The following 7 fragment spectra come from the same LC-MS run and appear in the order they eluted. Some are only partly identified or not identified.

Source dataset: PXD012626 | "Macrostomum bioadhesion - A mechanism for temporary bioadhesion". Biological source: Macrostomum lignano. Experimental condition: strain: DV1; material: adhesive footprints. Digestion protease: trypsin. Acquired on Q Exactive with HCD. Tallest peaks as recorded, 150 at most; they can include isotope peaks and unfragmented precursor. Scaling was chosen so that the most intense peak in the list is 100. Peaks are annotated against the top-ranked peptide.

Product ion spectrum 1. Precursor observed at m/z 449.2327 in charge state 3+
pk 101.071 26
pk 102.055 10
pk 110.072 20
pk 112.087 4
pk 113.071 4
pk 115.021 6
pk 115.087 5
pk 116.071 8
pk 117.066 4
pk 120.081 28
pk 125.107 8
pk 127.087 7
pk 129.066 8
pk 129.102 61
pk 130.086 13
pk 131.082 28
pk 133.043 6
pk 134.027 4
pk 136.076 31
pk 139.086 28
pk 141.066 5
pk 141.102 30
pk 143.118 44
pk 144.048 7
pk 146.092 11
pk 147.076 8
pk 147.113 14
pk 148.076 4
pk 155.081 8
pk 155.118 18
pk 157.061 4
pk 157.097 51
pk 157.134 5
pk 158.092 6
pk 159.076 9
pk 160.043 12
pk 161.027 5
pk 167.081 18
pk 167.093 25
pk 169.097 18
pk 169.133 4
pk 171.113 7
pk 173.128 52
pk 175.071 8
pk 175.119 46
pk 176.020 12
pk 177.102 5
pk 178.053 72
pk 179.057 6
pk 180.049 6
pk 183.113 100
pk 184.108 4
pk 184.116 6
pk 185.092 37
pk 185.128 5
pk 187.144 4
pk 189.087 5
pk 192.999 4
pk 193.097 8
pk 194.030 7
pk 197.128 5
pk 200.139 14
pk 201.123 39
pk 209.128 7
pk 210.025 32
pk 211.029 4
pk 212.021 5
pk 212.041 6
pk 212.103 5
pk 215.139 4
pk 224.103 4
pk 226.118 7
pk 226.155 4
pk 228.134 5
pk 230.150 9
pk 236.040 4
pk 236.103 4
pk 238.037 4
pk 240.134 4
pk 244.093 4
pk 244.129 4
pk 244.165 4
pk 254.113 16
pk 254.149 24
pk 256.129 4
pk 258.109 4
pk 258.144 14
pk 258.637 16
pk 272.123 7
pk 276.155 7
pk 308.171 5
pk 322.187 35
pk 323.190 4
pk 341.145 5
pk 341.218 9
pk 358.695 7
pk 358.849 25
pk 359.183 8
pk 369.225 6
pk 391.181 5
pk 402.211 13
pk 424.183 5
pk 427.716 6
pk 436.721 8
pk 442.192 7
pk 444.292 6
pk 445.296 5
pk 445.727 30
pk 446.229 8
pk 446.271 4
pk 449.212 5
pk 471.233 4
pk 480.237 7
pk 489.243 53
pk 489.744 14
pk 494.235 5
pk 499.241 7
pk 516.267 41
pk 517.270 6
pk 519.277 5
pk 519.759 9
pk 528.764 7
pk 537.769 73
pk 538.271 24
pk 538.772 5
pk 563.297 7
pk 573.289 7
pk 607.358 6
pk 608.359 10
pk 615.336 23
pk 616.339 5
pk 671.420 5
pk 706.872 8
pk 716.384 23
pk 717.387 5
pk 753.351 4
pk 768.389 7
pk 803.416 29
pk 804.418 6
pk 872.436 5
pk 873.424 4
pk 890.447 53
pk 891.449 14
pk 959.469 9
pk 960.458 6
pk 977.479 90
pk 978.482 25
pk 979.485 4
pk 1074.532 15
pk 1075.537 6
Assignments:
y1: 175.119
y2: 322.187
y3: 516.267
y3^2+: 258.637
y4: 615.336
y4^2+: 308.171
y5: 716.384
y5^2+: 358.695
y6: 803.416
y6^2+: 402.211
y7: 890.447
y7^2+: 445.727
y8: 977.479
y8^2+: 489.243
y9: 1074.532
y9^2+: 537.769
y9^3+: 358.849
y10^2+: 573.289
b2: 201.123
y1-NH3: 158.092
y3-NH3: 499.241
y7-H2O: 872.436
y7-NH3: 873.424
y7-H2O^2+: 436.721
y8-H2O: 959.469
y8-NH3: 960.458
y8-H2O^2+: 480.237
y9-H2O^2+: 528.764
b2-H2O: 183.113
b3-H2O: 254.149
a2: 173.128
a3: 244.165
SA-CO internal: 131.082
SA-H2O internal: 141.066
AP-CO internal: 141.102
SS-CO internal: 147.076
SS-H2O internal: 157.061
PS-CO internal: 157.097
SA internal: 159.076
PS-H2O internal: 167.081
AP internal: 169.097
SS internal: 175.071
PS internal: 185.092
ST internal: 189.087
PSS-H2O internal: 254.113
SAP internal: 256.129
PSS internal: 272.123
immonium H: 110.072
immonium R-NH3: 112.087
immonium F: 120.081
b2-H2O iso1: 184.116
y2 iso1: 323.190
y9^3+ iso1: 359.183
y7^2+ iso1: 446.229
y8^2+ iso1: 489.744
y3 iso1: 517.270
y9^2+ iso1: 538.271
y9^2+ iso2: 538.772
y4 iso1: 616.339
y5 iso1: 717.387
y6 iso1: 804.418
y7 iso1: 891.449
y8 iso1: 978.482
y8 iso2: 979.485
y9 iso1: 1075.537
ID: LSAPSSSTVH(+57.02)FR (prob. 0.90)
Mods: carbamidomethylation on H10
Elemental formula: C58H92N18O19
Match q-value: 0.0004
Order not shown by the fragments: L1-S2

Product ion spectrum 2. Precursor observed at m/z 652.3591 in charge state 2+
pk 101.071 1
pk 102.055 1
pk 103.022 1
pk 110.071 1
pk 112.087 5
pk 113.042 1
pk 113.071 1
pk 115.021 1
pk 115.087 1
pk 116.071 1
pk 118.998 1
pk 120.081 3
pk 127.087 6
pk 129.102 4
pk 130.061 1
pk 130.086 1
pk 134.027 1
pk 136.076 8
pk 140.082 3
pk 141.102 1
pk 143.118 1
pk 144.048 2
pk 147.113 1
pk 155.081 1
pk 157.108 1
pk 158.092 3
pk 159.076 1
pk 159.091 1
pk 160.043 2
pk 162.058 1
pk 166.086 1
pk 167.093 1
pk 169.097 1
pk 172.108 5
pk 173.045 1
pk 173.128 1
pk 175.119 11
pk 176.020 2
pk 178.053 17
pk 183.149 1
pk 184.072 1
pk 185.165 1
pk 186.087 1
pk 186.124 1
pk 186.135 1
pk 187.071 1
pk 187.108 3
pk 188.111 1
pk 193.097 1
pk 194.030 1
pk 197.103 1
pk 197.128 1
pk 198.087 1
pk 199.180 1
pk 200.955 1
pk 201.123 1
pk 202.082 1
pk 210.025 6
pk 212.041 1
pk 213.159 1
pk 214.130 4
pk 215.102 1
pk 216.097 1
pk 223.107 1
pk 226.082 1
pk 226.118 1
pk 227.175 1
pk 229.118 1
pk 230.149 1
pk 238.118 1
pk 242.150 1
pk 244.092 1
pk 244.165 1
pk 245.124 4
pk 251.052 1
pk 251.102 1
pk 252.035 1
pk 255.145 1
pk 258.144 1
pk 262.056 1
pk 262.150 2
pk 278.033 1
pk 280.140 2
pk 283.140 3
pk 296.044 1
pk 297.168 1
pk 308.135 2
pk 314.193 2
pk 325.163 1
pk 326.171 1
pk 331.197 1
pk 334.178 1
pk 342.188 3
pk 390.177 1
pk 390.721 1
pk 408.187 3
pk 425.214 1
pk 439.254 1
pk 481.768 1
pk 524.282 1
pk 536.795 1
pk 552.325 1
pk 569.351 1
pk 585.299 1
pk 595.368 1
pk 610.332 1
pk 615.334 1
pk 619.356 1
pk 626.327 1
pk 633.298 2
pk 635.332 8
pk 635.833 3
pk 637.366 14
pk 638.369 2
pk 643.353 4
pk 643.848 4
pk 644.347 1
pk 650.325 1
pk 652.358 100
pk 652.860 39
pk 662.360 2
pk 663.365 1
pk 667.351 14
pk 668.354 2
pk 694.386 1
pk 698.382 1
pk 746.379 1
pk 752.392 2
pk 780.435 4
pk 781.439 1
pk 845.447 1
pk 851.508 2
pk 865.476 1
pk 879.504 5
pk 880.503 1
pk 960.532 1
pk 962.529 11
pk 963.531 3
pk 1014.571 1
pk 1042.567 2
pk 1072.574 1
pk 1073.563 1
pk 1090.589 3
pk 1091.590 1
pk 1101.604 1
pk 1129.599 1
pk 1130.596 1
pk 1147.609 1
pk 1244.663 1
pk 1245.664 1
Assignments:
y1: 175.119
y2: 262.150
y3: 425.214
y4: 524.282
y5: 637.366
y6: 752.392
y7: 865.476
y8: 962.529
y8^2+: 481.768
y9: 1090.589
b1: 214.130
b2: 342.188
b4: 552.325
b5: 667.351
b5^2+: 334.178
b6: 780.435
b6^2+: 390.721
b7: 879.504
b8: 1042.567
b9: 1129.599
y1-H2O: 157.108
y1-NH3: 158.092
y2-NH3: 245.124
y3-NH3: 408.187
y5-H2O: 619.356
y9-H2O: 1072.574
y9-NH3: 1073.563
y9-H2O^2+: 536.795
b2-NH3: 325.163
b5-NH3: 650.325
a1: 186.135
a2: 314.193
a7: 851.508
a8: 1014.571
a9: 1101.604
p-H2O^2+: 643.353
p^2+: 652.358
LV-CO internal: 185.165
LD-CO internal: 201.123
LV internal: 213.159
YS-CO internal: 223.107
QP internal: 226.118
LD internal: 229.118
YS internal: 251.102
PLD internal: 326.171
PLDL internal: 439.254
immonium Q: 101.071
immonium R-NH3: 112.087
immonium Y: 136.076
y5 iso1: 638.369
p^2+ iso1: 652.860
b5 iso1: 668.354
b6 iso1: 781.439
b7 iso1: 880.503
y8 iso1: 963.531
y9 iso1: 1091.590
b9 iso1: 1130.596
ID: (+57.02)-RQPLDLVYSR (prob. 0.85); else anything else (prob. 0.15)
Mods: carbamidomethylation on the N-terminus
Elemental formula: C57H94N18O17
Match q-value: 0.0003
Order not shown by the fragments: none

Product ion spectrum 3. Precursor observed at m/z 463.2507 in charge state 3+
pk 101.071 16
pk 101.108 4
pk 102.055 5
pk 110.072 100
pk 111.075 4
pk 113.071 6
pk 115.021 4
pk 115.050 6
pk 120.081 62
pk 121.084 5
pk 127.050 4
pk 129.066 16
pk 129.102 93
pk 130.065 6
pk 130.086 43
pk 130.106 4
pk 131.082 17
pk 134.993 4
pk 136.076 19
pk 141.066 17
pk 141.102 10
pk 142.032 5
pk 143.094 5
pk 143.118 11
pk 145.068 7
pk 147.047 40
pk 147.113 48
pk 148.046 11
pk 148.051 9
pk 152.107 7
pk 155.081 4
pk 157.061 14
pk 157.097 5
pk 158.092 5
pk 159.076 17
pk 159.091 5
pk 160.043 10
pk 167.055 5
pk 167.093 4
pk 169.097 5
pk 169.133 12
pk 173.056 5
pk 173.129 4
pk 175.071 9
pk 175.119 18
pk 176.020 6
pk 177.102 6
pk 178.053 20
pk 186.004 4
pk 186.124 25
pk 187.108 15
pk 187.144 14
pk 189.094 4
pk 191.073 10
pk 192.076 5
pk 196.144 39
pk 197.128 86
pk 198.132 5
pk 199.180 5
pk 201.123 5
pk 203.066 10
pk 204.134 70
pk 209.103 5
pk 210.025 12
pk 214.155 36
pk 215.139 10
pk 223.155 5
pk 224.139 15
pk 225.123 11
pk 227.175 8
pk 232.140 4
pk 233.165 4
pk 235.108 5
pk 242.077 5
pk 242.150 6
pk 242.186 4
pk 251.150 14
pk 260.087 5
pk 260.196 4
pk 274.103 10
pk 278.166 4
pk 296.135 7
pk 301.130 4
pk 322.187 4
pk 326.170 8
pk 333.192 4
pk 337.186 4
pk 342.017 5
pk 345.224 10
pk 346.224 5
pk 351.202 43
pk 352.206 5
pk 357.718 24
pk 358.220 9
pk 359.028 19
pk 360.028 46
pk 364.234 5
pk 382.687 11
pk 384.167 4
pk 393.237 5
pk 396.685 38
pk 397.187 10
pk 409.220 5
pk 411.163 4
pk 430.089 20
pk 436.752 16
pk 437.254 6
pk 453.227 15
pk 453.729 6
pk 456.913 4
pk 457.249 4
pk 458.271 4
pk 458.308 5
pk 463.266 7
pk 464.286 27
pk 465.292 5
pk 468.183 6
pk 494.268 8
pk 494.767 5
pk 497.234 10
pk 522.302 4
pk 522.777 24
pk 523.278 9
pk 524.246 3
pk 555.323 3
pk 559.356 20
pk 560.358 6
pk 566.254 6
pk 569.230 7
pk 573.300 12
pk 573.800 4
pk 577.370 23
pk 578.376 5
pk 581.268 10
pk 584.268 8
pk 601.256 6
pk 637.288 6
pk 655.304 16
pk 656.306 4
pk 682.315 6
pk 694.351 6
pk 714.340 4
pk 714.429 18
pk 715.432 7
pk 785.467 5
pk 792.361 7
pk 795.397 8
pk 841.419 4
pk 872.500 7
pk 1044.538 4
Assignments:
y1: 147.113
y2: 204.134
y3: 351.202
y5: 577.370
y6: 714.429
y6^2+: 357.718
y7: 785.467
y7^2+: 393.237
y8: 872.500
y8^2+: 436.752
y9^2+: 494.268
y10: 1044.538
y10^2+: 522.777
y11^2+: 573.300
b2: 242.150
y1-H2O: 129.102
y1-NH3: 130.086
y2-H2O: 186.124
y2-NH3: 187.108
y3-H2O: 333.192
b2-H2O: 224.139
b2-NH3: 225.123
b3-NH3: 326.170
b5-H2O: 497.234
b6-H2O: 584.268
b7-H2O: 655.304
b8-H2O: 792.361
b8-H2O^2+: 396.685
b9-H2O^2+: 453.227
a1: 101.071
a2: 214.155
p-H2O^3+: 456.913
TG-CO internal: 131.082
TG-H2O internal: 141.066
TG internal: 159.076
GD internal: 173.056
DS-CO internal: 175.071
LT-CO internal: 187.144
LT-H2O internal: 197.128
LL-CO internal: 199.180
DS internal: 203.066
AH internal: 209.103
LT internal: 215.139
HL-CO internal: 223.155
LL internal: 227.175
GDS-H2O internal: 242.077
HL internal: 251.150
GDS internal: 260.087
TGD internal: 274.103
SAH internal: 296.135
AHL internal: 322.187
HLL internal: 364.234
SAHL internal: 409.220
DSAH internal: 411.163
immonium K: 101.108
immonium H: 110.072
immonium F: 120.081
immonium H iso1: 111.075
immonium F iso1: 121.084
y1-H2O iso1: 130.106
LT-H2O internal iso1: 198.132
y3 iso1: 352.206
y6^2+ iso1: 358.220
b8-H2O^2+ iso1: 397.187
y8^2+ iso1: 437.254
b9-H2O^2+ iso1: 453.729
p-H2O^3+ iso1: 457.249
y9^2+ iso1: 494.767
y10^2+ iso1: 523.278
y11^2+ iso1: 573.800
y5 iso1: 578.376
b7-H2O iso1: 656.306
y6 iso1: 715.432
ID: QLTGDSAHLLFGK at M+1 (prob. 0.99)
Mods: none
Elemental formula: C62H99N17O19
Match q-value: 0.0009
Order not shown by the fragments: Q1-L2

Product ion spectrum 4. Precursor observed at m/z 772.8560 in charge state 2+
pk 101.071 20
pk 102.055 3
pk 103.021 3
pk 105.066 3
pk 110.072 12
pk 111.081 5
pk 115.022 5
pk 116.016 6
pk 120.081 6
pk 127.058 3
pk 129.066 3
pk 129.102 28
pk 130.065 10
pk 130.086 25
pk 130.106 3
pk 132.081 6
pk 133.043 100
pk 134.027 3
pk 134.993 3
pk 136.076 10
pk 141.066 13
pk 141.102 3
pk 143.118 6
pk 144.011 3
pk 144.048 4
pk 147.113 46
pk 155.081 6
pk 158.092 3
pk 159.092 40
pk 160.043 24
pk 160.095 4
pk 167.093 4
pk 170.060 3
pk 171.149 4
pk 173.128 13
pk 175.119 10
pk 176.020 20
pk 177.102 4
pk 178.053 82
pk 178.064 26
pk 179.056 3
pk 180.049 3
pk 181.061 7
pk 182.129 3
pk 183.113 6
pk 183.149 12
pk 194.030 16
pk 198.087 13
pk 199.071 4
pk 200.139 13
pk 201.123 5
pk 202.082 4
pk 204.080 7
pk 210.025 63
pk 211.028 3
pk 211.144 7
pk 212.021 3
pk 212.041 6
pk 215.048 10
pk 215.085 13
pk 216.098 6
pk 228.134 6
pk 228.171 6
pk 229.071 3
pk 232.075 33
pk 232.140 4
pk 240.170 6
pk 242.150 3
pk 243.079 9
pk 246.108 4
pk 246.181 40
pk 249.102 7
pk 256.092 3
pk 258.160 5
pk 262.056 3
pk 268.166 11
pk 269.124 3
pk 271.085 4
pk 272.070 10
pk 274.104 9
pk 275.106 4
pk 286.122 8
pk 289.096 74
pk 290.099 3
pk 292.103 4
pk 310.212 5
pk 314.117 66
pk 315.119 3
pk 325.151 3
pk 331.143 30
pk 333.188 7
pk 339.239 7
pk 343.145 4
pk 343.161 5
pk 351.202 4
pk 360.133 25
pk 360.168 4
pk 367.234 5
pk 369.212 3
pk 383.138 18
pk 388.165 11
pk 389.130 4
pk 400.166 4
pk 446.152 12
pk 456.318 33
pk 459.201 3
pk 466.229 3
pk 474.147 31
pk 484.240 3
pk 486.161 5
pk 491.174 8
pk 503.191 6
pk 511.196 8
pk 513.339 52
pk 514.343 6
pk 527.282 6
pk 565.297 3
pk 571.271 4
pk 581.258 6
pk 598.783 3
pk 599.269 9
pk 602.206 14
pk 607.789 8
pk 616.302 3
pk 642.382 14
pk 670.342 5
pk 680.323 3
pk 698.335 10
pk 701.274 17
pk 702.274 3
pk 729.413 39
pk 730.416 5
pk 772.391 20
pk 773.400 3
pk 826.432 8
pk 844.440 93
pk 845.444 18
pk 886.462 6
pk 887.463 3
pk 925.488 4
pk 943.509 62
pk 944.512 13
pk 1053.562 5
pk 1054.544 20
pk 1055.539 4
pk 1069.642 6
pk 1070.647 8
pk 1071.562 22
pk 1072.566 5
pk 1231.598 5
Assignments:
y1: 147.113
y2: 246.181
y4: 456.318
y5: 513.339
y6: 642.382
y7: 729.413
y8: 844.440
y9: 943.509
y10: 1071.562
y11: 1231.598
y11^2+: 616.302
b2: 243.079
b3: 314.117
b4: 474.147
b5: 602.206
b6: 701.274
y1-H2O: 129.102
y1-NH3: 130.086
y2-H2O: 228.171
y8-H2O: 826.432
y10-H2O: 1053.562
y10-NH3: 1054.544
y10-H2O^2+: 527.282
y11-NH3^2+: 607.789
a1: 116.016
a2: 215.085
a3: 286.122
a4: 446.152
SEG-H2O internal: 256.092
GPI internal: 268.166
SEG internal: 274.104
PIV internal: 310.212
VAC(+57.02) internal: 331.143
QVD internal: 343.161
AC(+57.02)Q internal: 360.133
GPIV internal: 367.234
C(+57.02)QV internal: 388.165
DSEG internal: 389.130
VAC(+57.02)Q internal: 459.201
C(+57.02)QVD internal: 503.191
immonium Q: 101.071
immonium E: 102.055
immonium C(cam): 133.043
y1-H2O iso1: 130.106
SEG internal iso1: 275.106
b3 iso1: 315.119
y5 iso1: 514.343
b6 iso1: 702.274
y7 iso1: 730.416
y8 iso1: 845.444
y9 iso1: 944.512
y10-NH3 iso1: 1055.539
y10 iso1: 1072.566
ID: C(+39.99)VAC(+57.02)QVDSEGPIVK (prob. 0.75); else anything else (prob. 0.25)

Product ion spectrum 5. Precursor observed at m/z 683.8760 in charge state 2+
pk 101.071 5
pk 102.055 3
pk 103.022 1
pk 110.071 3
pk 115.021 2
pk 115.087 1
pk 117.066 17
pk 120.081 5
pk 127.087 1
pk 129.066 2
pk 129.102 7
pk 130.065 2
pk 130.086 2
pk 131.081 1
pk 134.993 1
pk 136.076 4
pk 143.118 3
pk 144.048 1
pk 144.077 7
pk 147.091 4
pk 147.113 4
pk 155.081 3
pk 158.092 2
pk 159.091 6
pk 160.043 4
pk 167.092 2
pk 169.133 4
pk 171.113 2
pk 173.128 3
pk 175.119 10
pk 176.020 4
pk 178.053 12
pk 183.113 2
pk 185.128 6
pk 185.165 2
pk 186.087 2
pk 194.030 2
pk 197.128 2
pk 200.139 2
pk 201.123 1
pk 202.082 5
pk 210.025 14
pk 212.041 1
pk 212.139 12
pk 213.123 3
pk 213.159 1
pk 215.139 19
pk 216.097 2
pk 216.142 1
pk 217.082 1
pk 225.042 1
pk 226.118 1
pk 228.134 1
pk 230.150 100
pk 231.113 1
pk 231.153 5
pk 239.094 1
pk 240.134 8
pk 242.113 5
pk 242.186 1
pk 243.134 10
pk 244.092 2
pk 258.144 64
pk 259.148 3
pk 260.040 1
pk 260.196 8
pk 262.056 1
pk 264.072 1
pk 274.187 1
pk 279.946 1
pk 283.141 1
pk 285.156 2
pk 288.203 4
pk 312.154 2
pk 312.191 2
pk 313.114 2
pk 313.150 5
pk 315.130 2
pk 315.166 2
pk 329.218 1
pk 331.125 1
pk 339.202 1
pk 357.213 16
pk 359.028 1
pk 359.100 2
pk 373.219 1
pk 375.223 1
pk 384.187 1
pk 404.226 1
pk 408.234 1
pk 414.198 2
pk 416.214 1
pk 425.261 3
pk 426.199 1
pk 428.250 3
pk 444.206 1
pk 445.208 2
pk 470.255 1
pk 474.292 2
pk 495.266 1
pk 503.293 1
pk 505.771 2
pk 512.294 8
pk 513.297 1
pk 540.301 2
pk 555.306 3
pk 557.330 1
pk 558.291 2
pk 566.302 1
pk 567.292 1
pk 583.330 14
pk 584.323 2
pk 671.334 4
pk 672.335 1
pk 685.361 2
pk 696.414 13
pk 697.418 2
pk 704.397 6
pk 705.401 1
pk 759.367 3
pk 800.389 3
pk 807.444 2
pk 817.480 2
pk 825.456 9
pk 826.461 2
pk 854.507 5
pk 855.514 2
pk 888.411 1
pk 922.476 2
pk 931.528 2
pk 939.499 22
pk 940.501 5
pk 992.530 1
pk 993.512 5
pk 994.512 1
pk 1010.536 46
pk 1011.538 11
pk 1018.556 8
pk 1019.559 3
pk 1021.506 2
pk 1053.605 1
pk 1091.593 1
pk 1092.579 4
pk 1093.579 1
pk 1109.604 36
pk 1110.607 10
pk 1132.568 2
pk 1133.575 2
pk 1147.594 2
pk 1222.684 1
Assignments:
y1: 175.119
y2: 288.203
y3: 425.261
y4: 512.294
y5: 583.330
y6: 696.414
y7: 825.456
y8: 939.499
y8^2+: 470.255
y9: 1010.536
y9^2+: 505.771
y10: 1109.604
y10^2+: 555.306
y11: 1222.684
b2: 258.144
b3: 357.213
b4: 428.250
b6: 671.334
y1-NH3: 158.092
y3-NH3: 408.234
y4-NH3: 495.266
y5-NH3: 566.302
y7-H2O: 807.444
y7-H2O^2+: 404.226
y8-NH3: 922.476
y9-H2O: 992.530
y9-NH3: 993.512
y10-H2O: 1091.593
y10-NH3: 1092.579
b2-H2O: 240.134
b3-H2O: 339.202
a1: 117.066
a2: 230.150
a3: 329.218
VA-CO internal: 143.118
VA internal: 171.113
IA internal: 185.128
LV-CO internal: 185.165
AN internal: 186.087
LV internal: 213.159
EI-CO internal: 215.139
NE-CO internal: 216.097
EI internal: 243.134
NE internal: 244.092
VAN internal: 285.156
ANE internal: 315.130
VANE internal: 414.198
immonium E: 102.055
immonium H: 110.071
EI-CO internal iso1: 216.142
a2 iso1: 231.153
b2 iso1: 259.148
y4 iso1: 513.297
b6 iso1: 672.335
y6 iso1: 697.418
y7 iso1: 826.461
y8 iso1: 940.501
y9-NH3 iso1: 994.512
y9 iso1: 1011.538
y10-NH3 iso1: 1093.579
y10 iso1: 1110.607
ID: (+57.02)-SLVANEIASHLR (prob. 0.65); else anything else (prob. 0.35)

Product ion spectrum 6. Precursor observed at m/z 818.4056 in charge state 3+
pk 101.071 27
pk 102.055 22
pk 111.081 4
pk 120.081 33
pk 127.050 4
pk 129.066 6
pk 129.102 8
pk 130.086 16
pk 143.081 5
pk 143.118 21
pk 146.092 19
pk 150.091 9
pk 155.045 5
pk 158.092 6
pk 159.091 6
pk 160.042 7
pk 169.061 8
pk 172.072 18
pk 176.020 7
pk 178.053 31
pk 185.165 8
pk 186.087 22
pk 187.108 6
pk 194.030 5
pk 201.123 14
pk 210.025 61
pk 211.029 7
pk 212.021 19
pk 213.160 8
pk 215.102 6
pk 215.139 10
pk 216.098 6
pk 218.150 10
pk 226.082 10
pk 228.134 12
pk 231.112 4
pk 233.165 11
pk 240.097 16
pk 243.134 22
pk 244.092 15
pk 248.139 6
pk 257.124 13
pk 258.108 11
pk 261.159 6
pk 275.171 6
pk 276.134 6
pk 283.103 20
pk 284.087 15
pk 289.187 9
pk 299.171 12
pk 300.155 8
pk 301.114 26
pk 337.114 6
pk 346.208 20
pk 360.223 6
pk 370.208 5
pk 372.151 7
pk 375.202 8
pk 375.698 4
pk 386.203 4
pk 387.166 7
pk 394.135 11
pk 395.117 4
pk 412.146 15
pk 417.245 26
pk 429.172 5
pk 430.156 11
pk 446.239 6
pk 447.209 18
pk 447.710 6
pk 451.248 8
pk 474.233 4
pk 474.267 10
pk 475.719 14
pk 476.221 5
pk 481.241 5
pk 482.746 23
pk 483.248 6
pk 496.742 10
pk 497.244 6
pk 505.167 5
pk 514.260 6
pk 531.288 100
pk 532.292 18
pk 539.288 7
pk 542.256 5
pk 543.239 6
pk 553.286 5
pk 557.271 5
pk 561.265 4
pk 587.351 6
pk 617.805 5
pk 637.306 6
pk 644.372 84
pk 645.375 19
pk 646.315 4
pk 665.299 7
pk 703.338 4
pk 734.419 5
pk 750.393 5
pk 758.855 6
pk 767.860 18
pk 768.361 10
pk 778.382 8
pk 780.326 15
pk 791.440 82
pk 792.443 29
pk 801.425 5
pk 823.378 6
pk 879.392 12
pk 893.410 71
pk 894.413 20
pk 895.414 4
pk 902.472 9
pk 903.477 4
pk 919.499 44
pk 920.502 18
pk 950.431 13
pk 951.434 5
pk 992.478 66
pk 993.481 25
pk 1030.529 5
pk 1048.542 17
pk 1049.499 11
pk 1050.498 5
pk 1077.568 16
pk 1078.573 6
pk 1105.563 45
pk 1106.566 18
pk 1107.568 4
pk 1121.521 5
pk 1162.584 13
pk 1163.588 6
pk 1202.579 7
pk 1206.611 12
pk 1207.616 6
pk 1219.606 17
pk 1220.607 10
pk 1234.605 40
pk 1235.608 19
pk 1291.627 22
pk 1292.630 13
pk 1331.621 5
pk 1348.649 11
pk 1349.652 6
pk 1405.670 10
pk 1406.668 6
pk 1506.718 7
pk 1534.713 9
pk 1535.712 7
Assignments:
y6^2+: 375.202
y8: 992.478
y8^2+: 496.742
y9: 1105.563
y9^2+: 553.286
y11: 1291.627
y11^2+: 646.315
b2: 201.123
b11: 1162.584
b13: 1348.649
y1-H2O: 129.102
y1-NH3: 130.086
y11-H2O^2+: 637.306
b10-NH3: 1030.529
b13-NH3: 1331.621
immonium E: 102.055
y8^2+ iso1: 497.244
y8 iso1: 993.481
y9 iso1: 1106.566
y9 iso2: 1107.568
b11 iso1: 1163.588
y11 iso1: 1292.630
b13 iso1: 1349.652
ID: LSLSGC(+57.02)SKITDDAID(+57.02)AIGERM(+15.99)K (prob. 0.25); else LSLSGC(+57.02)SKITDDAIDAIGE(+57.02)RM(+15.99)K (prob. 0.10); else anything else (prob. 0.65)

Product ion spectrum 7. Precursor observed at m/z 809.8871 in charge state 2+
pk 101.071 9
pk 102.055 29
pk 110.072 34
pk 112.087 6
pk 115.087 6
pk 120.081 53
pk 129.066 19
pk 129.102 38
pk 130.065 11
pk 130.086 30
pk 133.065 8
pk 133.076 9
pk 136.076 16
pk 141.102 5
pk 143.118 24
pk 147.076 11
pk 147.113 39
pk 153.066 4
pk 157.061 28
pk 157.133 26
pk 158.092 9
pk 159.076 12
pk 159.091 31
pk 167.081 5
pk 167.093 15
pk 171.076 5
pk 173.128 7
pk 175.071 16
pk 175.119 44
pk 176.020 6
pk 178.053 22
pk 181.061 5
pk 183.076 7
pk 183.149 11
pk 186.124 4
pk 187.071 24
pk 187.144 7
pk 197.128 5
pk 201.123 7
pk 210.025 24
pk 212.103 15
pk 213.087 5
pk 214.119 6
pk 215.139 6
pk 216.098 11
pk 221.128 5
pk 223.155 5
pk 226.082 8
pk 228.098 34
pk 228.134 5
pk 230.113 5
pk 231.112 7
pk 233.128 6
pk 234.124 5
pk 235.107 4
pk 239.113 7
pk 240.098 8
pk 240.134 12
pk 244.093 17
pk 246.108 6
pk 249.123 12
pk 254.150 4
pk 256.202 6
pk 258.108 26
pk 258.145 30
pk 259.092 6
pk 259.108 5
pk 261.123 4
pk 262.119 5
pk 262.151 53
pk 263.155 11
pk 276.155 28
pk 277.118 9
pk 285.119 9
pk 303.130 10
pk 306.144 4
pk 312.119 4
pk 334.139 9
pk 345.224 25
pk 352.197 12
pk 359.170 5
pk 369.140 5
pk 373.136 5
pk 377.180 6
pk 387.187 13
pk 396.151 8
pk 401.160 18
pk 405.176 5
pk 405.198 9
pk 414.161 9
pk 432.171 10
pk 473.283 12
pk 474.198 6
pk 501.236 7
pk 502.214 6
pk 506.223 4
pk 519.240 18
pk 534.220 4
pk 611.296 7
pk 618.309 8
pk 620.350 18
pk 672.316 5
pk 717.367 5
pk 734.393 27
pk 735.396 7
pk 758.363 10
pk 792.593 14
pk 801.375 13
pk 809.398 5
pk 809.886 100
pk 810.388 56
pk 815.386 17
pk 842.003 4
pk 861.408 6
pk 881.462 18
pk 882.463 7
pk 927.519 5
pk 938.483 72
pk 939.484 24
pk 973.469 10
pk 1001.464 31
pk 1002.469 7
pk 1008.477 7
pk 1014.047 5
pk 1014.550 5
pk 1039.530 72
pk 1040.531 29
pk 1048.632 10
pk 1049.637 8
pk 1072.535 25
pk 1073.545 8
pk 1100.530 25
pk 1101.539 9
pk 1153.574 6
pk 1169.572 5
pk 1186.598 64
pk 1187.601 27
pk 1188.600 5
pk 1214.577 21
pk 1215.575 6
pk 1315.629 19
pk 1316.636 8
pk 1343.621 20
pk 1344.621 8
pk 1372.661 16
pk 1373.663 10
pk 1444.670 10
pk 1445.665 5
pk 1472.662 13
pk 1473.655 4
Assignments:
y1: 147.113
y2: 276.155
y3: 405.198
y4: 519.240
y5: 618.309
y7: 861.408
y8: 1008.477
b3: 401.160
b5: 611.296
b6: 758.363
b7: 815.386
b8: 1001.464
b8^2+: 501.236
b9: 1100.530
b10: 1214.577
b11: 1343.621
b11^2+: 672.316
b12: 1472.662
y1-H2O: 129.102
y1-NH3: 130.086
y2-H2O: 258.145
y3-H2O: 387.187
y4-NH3: 502.214
a8: 973.469
a9: 1072.535
a11: 1315.629
a12: 1444.670
p-NH3^2+: 801.375
p^2+: 809.886
NEE internal: 373.136
immonium E: 102.055
immonium R-NH3: 112.087
immonium F: 120.081
immonium W: 159.091
p^2+ iso1: 810.388
b8 iso1: 1002.469
a9 iso1: 1073.545
b9 iso1: 1101.539
b10 iso1: 1215.575
a11 iso1: 1316.636
b11 iso1: 1344.621
a12 iso1: 1445.665
b12 iso1: 1473.655
ID: C(+39.99)TRPIFGWVNEEK (prob. 0.70); else anything else (prob. 0.30)